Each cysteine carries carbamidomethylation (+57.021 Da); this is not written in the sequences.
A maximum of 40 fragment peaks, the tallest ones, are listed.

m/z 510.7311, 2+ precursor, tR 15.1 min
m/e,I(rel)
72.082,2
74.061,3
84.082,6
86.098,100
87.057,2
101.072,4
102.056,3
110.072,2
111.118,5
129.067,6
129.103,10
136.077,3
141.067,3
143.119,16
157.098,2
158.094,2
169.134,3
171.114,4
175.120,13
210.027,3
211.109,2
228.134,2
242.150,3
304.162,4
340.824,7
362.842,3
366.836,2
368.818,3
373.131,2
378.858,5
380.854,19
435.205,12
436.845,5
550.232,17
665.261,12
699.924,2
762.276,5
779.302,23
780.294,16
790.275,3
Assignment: AGLNDDMER - 0.99
Mods: none
Formula: C39H65N13O17S
Precursor mass error: +13.2 ppm
Matched intensity: 67%
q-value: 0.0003
Species: Influenza B
Fragment annotation: 175.120 [y1], 304.162 [y2], 435.205 [y3], 550.232 [y4], 665.261 [y5], 779.302 [y6], 129.067 [b2], 242.150 [b3], 158.094 [y1-17], 762.276 [y6-17], 101.072 [a2], 143.119 [int GL-28], 171.114 [int GL], 228.134 [int LN], 86.098 [immonium L/I], 87.057 [immonium N], 102.056 [immonium E]

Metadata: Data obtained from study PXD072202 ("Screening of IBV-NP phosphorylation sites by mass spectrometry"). The study covers Influenza B virus and Influenza B virus (B/Yamanashi/61/2008). Sample details: strain: B/Yamanashi/61/2008; extract: in-gel tryptic digest. Digestion protease: trypsin. MS/MS acquired on Q Exactive.